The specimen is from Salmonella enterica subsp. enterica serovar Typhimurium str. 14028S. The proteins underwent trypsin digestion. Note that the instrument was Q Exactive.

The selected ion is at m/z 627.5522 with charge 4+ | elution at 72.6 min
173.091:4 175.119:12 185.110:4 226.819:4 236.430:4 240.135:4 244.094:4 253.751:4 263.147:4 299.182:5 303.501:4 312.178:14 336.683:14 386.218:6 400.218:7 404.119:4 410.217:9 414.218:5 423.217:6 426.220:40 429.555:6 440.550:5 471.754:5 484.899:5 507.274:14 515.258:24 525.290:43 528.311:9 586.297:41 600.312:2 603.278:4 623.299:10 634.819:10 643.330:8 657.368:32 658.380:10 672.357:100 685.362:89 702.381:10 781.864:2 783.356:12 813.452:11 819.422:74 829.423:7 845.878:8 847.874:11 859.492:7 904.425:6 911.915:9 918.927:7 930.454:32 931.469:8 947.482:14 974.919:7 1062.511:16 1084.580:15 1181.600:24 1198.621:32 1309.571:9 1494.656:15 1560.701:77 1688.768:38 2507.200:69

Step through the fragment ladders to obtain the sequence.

Precursor: m/z 627.5522; charge: 4+; neutral mass: 2506.180 Da.

y series read C-terminus first; origin at water plus a proton (19.018):
y1 175.119: +156.101 = R
y2 312.178: +137.059 = H
y3 426.220: +114.042 = N
y4 525.290: +99.070 = V
y5 672.357: +147.067 = F
y6 819.422: +147.065 = F
y7 947.482: +128.060 = Q
y8 1062.511: +115.029 = D
y10 1309.571: +247.060 = a mass that would fit C(+57.02) + S
y12 1494.656: +185.085 = a mass that would fit A + N, or G + Q
From the last y ion to the intact peptide (MH+): 1012.53 = a gap of unknown composition

b series, reading in from the N-terminus, initial value a proton (1.007):
b(n) 299.182: +298.175 = a gap of unknown composition
b(n) 386.218: +87.036 = S
b(n) 515.258: +129.040 = E
b(n) 586.297: +71.039 = A
b(n) 685.362: +99.065 = V
b(n) 813.452: +128.090 = K
b(n) 1084.580: +271.128 = a mass that would fit D + R
b(n) 1198.621: +114.041 = N
b(n) 1560.701: +362.080 = a gap of unknown composition
b(n) 1688.768: +128.067 = Q

The complement of y 1494.656 lies 200.09 from b 813.452: a mass that would fit A + E
The complement of y 1494.656 lies 71.04 from b 1084.580: A

Reading, N- to C-terminus: {298.175}SEAVK{200.09}AN{247.060}DQFFVNHR (unresolved stretches are given as masses).

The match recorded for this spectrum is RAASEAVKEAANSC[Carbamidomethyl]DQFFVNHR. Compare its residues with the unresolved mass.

The gap of 298.175 is RAA, calculated 298.175.
The gap of 200.09 is EA, calculated 200.080.
The gap of 247.060 is SC[Carbamidomethyl], calculated 247.063.
Calculated mass 2506.177 Da; observed 2506.180 Da.

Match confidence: 0.99
Matched peaks: [(175.119, "y1+"), (244.094, "internal DQ"), (263.147, "y4++"), (299.182, "b3+"), (312.178, "y2+"), (336.683, "y5++"), (386.218, "b4+"), (400.218, "b12+++"), (410.217, "y6++"), (426.220, "y3+"), (471.754, "b9++"), (507.274, "b10++"), (515.258, "b5+"), (525.290, "y4+"), (586.297, "b6+"), (623.299, "prec-NH3++++"), (634.819, "b13-NH3++"), (643.330, "b13++"), (657.368, "a7+"), (672.357, "y5+"), (685.362, "b7+"), (783.356, "y13++"), (813.452, "b8+"), (819.422, "y6+"), (847.874, "y14++"), (911.915, "y15++"), (930.454, "y7-NH3+"), (947.482, "y7+"), (1062.511, "y8+"), (1084.580, "b11+"), (1181.600, "b12-NH3+"), (1198.621, "b12+"), (1309.571, "y10+"), (1494.656, "y12+"), (1560.701, "b15+"), (1688.768, "b16+"), (2507.200, "prec+")]